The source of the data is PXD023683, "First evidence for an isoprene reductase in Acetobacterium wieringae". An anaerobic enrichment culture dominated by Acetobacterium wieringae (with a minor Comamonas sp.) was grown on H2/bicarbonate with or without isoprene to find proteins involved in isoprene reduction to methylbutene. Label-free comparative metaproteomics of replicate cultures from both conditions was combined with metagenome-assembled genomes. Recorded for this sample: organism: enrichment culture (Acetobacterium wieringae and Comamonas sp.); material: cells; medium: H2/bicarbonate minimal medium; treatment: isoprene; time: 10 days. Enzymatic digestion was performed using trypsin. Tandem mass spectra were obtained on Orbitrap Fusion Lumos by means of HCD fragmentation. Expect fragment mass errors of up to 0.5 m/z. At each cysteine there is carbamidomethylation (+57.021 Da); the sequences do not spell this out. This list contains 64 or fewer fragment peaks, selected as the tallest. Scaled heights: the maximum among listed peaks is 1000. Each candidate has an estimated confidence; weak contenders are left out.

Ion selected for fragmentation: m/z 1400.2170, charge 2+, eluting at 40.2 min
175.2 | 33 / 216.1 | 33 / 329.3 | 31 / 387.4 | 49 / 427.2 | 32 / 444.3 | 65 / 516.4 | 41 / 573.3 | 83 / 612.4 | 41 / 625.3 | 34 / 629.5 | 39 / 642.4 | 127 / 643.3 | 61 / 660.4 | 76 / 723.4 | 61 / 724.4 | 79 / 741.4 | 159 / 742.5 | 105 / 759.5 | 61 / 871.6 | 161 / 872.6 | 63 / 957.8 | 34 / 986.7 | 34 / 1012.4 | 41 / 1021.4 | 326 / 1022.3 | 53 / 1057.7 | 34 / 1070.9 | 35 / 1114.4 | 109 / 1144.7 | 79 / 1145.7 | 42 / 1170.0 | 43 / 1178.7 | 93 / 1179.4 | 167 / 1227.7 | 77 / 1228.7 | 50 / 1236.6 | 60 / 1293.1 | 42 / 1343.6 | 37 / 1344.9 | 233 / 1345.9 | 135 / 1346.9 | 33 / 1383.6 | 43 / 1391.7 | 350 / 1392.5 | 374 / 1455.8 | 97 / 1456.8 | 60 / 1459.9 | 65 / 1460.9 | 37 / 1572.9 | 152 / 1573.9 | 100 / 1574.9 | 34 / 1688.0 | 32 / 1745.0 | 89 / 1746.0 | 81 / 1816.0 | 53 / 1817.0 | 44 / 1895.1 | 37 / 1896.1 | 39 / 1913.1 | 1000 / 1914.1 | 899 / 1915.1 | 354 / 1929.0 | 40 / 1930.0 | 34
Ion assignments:
1913.1	y18
1914.1	y18 iso1
1391.7	precursor-H2O(2+)
1021.4	y19(2+)
1344.9	y12
871.6	y7
741.4	b7-H2O
1572.9	y14
1345.9	y12 iso1
642.4	b6-H2O
1114.4	y21(2+)
1573.9	y14 iso1
1455.8	b14
1178.7	y22(2+)
1745.0	y16
573.3	b5
1746.0	y16 iso1
1144.7	y10
1227.7	b12
660.4	b6
444.3	b4
1459.9	y13
872.6	y7 iso1
759.5	b7
1456.8	b14 iso1
1816.0	y17
1228.7	b12 iso1
387.4	y3
1817.0	y17 iso1
1145.7	y10 iso1
612.4	y5-NH3
516.4	y4
1929.0	b19
629.5	y5
1895.1	y18-H2O
1460.9	y13 iso1
1070.9	y20(2+)
1930.0	b19 iso1
986.7	y8
1057.7	y9
216.1	b2
175.2	y1
1688.0	y15
427.2	b4-NH3
329.3	b3
Best hit: NTLDESVKPAGDIDSLSADEIIEIVR 0.99
Precursor mass error: +0.3 ppm; Explained intensity: 76%